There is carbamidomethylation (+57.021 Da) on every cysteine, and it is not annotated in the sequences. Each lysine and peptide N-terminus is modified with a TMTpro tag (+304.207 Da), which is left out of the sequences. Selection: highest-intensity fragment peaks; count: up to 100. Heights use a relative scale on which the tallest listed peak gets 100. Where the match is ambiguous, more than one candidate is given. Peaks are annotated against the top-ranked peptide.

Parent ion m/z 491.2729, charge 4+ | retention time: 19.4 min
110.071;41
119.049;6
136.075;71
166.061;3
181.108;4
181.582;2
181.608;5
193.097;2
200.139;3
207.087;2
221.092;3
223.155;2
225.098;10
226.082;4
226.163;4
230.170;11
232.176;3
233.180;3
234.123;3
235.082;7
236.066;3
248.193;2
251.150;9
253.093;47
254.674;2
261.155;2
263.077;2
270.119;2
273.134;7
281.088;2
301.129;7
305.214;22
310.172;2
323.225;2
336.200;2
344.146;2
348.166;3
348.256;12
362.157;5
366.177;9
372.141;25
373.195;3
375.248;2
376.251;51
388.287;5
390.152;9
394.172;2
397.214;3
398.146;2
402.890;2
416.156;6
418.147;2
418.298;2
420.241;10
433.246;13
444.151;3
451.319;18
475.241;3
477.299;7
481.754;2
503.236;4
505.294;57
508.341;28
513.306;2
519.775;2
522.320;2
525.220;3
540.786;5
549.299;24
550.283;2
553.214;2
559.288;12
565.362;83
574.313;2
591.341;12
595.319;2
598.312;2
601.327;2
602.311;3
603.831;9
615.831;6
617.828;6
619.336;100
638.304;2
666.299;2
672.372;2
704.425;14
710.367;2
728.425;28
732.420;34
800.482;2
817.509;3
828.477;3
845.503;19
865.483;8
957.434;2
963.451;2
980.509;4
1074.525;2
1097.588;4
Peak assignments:
y1	451.319
y1²⁺	226.163
y2	508.341
y2²⁺	254.674
y3	565.362
y4	728.425
y5	865.483
y5²⁺	433.246
y6	980.509
y7²⁺	559.288
y7³⁺	373.195
y8²⁺	615.831
y9²⁺	672.372
b1	376.251
b2	505.294
b3	619.336
b4	732.420
b5	845.503
b7	1097.588
b7²⁺	549.299
b8²⁺	617.828
y6-H2O²⁺	481.754
y7-H2O²⁺	550.283
b3-H2O	601.327
b3-NH3	602.311
b5-NH3	828.477
b7-NH3²⁺	540.786
a1	348.256
a2	477.299
a3	591.341
a4	704.425
a5	817.509
internal YG-CO	193.097
internal YG	221.092
internal LH-CO	223.155
internal HD-CO	225.098
internal LH	251.150
internal HD	253.093
internal HY-CO	273.134
internal HY	301.129
internal LHD	366.177
internal HDH	390.152
internal DHY	416.156
internal LHDH	503.236
internal HDHY	553.214
Imm-H	110.071
Imm-Y	136.075
cleaved tag	305.214
Best hit: AENLLHDHYGGK (0.99)
Modifications: only the fixed ones; Elemental formula: C75[13C]14H138N20[15N]4O25; Cleavages seen: 11 of 11; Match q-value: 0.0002

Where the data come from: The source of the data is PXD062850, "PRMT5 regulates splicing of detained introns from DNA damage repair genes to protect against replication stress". Organism of origin: Homo sapiens. Recorded for this sample: material: Merkel cell carcinoma cells. The peptides come from proteins digested with trypsin. Instrument: Orbitrap Eclipse, HCD.